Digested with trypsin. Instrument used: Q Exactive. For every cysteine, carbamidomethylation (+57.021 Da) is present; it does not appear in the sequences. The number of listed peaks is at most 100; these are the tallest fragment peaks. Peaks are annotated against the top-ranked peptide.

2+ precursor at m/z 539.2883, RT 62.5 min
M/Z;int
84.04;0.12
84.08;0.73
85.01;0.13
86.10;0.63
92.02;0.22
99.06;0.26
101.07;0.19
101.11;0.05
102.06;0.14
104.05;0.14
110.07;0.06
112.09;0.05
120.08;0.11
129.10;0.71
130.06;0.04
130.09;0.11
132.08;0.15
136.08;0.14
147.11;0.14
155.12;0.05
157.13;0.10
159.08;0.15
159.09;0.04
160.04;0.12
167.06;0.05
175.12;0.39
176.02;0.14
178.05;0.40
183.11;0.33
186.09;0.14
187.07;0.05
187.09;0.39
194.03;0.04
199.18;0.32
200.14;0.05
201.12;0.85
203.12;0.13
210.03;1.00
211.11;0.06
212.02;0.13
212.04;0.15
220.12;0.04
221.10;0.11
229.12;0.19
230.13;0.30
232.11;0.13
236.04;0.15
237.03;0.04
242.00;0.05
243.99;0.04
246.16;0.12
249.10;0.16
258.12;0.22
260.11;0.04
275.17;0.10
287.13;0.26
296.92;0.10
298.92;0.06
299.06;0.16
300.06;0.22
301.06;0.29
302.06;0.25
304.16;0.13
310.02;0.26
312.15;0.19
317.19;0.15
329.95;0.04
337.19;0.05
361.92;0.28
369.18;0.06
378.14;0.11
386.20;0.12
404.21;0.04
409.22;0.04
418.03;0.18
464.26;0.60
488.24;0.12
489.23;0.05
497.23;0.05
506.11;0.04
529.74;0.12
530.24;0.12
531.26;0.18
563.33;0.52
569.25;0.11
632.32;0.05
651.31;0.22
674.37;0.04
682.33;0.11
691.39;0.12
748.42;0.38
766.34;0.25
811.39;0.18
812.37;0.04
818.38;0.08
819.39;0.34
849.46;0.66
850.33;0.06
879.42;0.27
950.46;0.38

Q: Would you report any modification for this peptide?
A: None.

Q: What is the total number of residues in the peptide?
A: A total of 10 residues.

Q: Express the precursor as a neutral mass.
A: Taking the proton mass 1.00728 off the m/z and then multiplying by 2 gives 1076.562 Da.

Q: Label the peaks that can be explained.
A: 175.12 y1, 246.16 y2, 317.19 y3, 464.26 y4, 563.33 y5, 691.39 y6, 748.42 y7, 849.46 y8, 229.12 b2, 674.37 y6-NH3, 211.11 b2-H2O, 312.15 b3-H2O, 369.18 b4-H2O, 497.23 b5-H2O, 102.06 a1, 201.12 a2, 287.13 int TGQ, 386.20 int VTGQ, 84.04 E-H2O immonium, 101.07 Q immonium, 112.09 R-NH3 immonium, 120.08 F immonium

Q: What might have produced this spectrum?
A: EVTGQVFAAR
Conf.: almost certain
Other contenders: none in contention

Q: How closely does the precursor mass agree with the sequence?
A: Compared with the calculated m/z (539.2880), the error amounts to +0.5 ppm.